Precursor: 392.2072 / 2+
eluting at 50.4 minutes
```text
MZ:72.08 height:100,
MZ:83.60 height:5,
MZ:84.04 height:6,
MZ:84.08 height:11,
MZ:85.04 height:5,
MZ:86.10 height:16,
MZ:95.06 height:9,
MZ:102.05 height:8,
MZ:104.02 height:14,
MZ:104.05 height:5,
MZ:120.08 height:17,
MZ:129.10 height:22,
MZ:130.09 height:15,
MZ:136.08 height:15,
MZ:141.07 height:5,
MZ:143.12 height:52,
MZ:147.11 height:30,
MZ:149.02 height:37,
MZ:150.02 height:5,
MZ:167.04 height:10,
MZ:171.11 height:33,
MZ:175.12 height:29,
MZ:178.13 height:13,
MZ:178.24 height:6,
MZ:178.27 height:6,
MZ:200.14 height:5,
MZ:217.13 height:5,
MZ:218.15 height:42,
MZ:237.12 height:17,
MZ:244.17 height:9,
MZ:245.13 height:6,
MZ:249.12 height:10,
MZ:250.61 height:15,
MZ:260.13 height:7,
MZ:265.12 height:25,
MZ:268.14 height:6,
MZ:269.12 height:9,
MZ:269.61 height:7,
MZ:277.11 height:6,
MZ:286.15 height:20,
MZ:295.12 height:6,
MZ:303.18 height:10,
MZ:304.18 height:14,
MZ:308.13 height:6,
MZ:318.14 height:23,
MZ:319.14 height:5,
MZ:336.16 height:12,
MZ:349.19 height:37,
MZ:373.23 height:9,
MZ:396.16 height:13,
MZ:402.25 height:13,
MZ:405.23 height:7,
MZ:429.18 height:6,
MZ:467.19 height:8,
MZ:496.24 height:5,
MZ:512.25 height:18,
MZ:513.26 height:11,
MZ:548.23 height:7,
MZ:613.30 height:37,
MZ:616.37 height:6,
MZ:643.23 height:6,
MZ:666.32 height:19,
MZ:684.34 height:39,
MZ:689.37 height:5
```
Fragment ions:
* 147.11 = y1+ +K
* 218.15 = y2+ +A
* 349.19 = y3+ +M
* 512.25 = y4+ +Y
* 613.30 = y5+ +T
* 684.34 = y6+ +A
* 171.11 = b2+ +VA
* 129.10 = y1-H2O+
* 130.09 = y1-NH3+
* 200.14 = y2-H2O+
* 666.32 = y6-H2O+
* 143.12 = a2+
* 244.17 = a3+
* 237.12 = internal TY-CO
* 265.12 = internal TY
* 396.16 = internal TYM
* 467.19 = internal ATYM
* 72.08 = imm V
* 84.08 = imm K-NH3
* 104.05 = imm M
* 136.08 = imm Y
Possible peptides:
#1 VATYMAK | secure
Modifications: none | Chemical formula: C35H58N8O10S | Calculated mass: 782.3997 Da | Intensity explained: 56% | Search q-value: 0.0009 | Precursor neutral mass: 782.400 Da | Stretches of unproven order: none

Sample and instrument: Conditions of this sample: organism: Saccharomyces cerevisiae. Enzymatic digestion was performed using trypsin. Precursor fragmentation: HCD.